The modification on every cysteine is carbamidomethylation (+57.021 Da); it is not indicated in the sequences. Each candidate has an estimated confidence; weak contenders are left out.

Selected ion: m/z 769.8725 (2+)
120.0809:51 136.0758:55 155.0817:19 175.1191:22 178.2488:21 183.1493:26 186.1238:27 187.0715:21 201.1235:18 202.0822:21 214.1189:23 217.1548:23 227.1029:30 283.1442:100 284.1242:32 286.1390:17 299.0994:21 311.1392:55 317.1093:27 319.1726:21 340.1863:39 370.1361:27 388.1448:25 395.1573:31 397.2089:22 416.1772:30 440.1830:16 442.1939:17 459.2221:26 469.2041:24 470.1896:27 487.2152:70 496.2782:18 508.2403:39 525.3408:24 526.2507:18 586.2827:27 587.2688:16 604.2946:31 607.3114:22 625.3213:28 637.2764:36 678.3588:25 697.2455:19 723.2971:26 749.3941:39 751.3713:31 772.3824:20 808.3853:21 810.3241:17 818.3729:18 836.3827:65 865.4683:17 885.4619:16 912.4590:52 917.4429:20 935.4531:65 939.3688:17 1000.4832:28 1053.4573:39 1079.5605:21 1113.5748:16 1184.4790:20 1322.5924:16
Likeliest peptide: FYEGPELVADSNVV (confidence 85%)
PTMs: none
Monoisotopic mass: 1537.7300 Da
Share of listed intensity explained: 46%
From protein: Cartilage oligomeric matrix protein (COMP, P49747)
Protein positions: 699-712
Species: Homo sapiens
Cleavage: one end was not made by the enzyme
Stretches of unproven order: F1-Y2, G4-E6, A9-N12
Matched peaks:
ion	m/z
y2	217.1548
y6	604.2946
b2	311.1392
b3	440.1830
b6	723.2971
b7	836.3827
b8	935.4531
b12	1322.5924
y6-H2O	586.2827
y6-NH3	587.2688
b7-H2O	818.3729
b8-H2O	917.4429
a2	283.1442
a7	808.3853
int(EGP)	284.1242
int(VAD)	286.1390
int(DSN-H2O)	299.0994
int(DSN)	317.1093
int(PEL)	340.1863
int(ADSN)	388.1448
int(GPEL)	397.2089
int(DSNV)	416.1772
int(PELVAD)	625.3213
F immonium	120.0809
Y immonium	136.0758

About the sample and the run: Species: Homo sapiens. Sample conditions: material: intervertebral disc; extract: 4M guanidine hydrochloride extract, tryptic peptides; fraction: high pH reversed-phase fraction 2. For digestion, trypsin was used. MS instrument: Orbitrap Fusion Lumos | fragmentation: HCD.